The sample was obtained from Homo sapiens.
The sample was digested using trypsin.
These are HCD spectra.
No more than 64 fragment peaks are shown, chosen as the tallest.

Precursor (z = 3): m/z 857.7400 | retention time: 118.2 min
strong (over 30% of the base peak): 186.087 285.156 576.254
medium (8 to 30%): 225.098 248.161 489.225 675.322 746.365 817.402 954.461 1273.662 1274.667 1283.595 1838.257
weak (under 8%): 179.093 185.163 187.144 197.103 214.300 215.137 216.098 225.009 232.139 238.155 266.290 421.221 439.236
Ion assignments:
ion	m/z
b2	186.087
internal-TI-CO	187.144
internal-TI	215.137
internal-NT	216.098
y2	232.139
b3	285.156
y4	489.225
y5	576.254
y6	675.322
y7	746.365
y8	817.402
y9	954.461
y12	1283.595
ID: GQVLSTINTN[+0.9840]QMNNTHAAVSPC[+57.0215]GR, 30% / GQVLSTIN[+0.9840]TNQMNNTHAAVSPC[+57.0215]GR, 25% / GQVLSTINTNQ[+0.9840]MNNTHAAVSPC[+57.0215]GR, 20% / none of these, 25%
The site of the modification is ambiguous.
Observed mass: 2570.198 Da